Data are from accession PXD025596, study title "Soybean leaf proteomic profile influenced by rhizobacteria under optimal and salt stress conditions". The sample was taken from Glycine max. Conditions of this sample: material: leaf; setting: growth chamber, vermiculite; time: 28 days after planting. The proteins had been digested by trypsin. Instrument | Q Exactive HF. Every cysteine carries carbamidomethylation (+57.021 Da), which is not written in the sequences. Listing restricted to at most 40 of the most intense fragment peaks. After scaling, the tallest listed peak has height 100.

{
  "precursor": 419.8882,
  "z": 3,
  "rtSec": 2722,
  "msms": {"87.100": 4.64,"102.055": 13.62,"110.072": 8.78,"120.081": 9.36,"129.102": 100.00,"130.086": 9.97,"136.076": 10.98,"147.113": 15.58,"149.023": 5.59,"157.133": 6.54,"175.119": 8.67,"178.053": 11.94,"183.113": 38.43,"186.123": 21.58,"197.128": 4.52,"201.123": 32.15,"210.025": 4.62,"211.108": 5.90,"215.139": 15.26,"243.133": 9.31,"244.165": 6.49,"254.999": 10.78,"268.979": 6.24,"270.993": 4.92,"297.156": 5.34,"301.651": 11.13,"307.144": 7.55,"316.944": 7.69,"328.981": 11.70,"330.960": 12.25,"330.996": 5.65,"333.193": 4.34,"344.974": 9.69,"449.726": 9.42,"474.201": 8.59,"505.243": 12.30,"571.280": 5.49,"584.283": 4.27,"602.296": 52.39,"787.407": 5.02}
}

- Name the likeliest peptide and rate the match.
  1) EVLEGKPPTCK: almost certain

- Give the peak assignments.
  y1 147.113; y2 307.144; y4 505.243; y5 602.296; y5^2 301.651; y7 787.407; y1-H2O 129.102; y1-NH3 130.086; y5-H2O 584.283; y8-H2O^2 449.726; b2-H2O 211.108; a1 102.055; a2 201.123

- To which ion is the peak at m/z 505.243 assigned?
  m/z 505.243: y4, the last 4 residues (PTCK), charge 1+.

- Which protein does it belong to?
  aspartate-semialdehyde dehydrogenase (LOC100814757, I1KQD8), residues 220 to 230; number of other genes with the same peptide: 3.